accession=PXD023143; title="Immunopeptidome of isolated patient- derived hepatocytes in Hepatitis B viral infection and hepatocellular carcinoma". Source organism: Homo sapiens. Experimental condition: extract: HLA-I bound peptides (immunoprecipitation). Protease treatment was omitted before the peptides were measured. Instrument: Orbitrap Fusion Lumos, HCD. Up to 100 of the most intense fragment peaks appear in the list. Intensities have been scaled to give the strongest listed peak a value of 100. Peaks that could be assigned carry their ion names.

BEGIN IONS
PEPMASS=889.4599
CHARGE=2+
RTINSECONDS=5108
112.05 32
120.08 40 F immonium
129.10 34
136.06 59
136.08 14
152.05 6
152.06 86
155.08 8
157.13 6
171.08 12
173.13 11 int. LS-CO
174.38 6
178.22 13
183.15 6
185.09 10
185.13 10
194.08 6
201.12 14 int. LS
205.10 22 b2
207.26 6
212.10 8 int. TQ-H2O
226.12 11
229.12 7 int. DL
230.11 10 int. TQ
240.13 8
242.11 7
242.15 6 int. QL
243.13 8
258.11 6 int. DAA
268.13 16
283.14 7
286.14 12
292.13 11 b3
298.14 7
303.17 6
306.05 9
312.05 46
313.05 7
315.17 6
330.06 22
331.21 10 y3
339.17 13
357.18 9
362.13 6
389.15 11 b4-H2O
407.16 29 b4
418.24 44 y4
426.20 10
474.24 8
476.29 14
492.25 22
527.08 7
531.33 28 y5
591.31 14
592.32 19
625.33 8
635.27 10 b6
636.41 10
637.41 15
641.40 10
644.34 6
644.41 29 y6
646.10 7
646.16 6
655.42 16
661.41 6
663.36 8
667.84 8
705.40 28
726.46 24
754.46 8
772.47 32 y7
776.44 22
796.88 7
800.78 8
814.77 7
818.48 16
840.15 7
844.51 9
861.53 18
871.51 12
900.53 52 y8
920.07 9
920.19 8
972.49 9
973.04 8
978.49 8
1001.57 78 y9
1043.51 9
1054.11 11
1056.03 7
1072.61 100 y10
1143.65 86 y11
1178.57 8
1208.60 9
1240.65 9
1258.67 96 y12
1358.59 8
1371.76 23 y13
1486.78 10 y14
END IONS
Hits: {"FGSDLDAATQQLLSRGV": "confident"}
Modified residues: none; Precursor error: +2.6 ppm; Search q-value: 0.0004; Observed mass: 1776.905 Da; Residues the ladder does not order: F1-G2, R15-V17